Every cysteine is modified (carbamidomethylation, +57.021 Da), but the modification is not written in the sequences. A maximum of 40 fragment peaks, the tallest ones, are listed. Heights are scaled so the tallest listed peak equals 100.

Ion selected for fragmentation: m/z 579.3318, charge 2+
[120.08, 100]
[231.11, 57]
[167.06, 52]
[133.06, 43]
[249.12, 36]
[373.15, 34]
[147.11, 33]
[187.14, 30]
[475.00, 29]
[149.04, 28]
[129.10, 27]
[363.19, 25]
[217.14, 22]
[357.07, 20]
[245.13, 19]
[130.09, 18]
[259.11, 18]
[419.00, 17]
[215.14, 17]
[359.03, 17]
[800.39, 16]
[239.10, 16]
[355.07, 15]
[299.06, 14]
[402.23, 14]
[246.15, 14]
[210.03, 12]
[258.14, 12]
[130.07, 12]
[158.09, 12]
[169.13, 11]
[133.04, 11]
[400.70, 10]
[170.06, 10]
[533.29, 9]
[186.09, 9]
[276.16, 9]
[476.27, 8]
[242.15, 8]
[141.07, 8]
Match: TLQQLNLTLN [0.50]
Precursor neutral mass: 1156.649 Da
Peaks accounted for: y(1) +N (133.06) | y(2) +L (246.15) | b(2) +TL (215.14) | a(2) (187.14)

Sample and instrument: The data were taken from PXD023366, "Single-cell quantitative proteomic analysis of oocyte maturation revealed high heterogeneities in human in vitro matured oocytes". Species: Homo sapiens. The sample: material: oocyte (single cell); time: metaphase II; treatment: in vitro maturation. The digest was prepared with trypsin. Acquisition details: instrument Q Exactive HF, fragmentation HCD.